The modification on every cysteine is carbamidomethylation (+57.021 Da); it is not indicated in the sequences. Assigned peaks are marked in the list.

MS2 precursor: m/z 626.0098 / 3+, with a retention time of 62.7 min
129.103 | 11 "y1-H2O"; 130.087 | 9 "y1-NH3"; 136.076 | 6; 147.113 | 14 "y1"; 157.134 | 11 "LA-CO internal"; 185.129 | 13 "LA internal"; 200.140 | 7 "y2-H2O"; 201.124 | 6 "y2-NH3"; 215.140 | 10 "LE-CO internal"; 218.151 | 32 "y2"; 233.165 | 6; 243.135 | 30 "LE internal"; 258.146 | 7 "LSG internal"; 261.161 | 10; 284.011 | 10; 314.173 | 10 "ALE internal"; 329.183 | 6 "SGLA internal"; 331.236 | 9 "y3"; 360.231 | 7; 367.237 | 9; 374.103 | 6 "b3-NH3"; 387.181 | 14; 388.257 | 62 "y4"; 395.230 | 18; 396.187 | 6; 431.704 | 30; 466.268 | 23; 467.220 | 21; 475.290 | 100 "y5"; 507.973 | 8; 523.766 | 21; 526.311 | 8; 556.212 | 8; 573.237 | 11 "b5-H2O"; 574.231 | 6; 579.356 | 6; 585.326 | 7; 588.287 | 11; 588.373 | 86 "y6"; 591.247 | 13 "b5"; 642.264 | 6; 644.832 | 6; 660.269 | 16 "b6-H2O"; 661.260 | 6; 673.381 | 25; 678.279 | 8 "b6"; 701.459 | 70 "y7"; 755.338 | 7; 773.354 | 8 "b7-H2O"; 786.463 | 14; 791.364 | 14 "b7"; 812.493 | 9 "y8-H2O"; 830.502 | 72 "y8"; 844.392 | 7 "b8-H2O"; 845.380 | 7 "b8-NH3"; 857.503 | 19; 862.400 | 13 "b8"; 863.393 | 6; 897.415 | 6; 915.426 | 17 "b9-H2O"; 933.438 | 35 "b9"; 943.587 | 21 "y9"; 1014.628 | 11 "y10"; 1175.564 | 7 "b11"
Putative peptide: QDM(ox)SISLAALELLSGLAK (0.99)
Mods: oxidation on M3; Molecular formula: C81H142N20O28S; Theoretical neutral mass: 1875.0023 Da; Protein match: Ral GTPase-activating protein subunit beta (RALGAPB, Q86X10); Order not fixed by the main ion series: Q1-I5

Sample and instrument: Sample species: Homo sapiens. Digest: trypsin. Fragmented using HCD.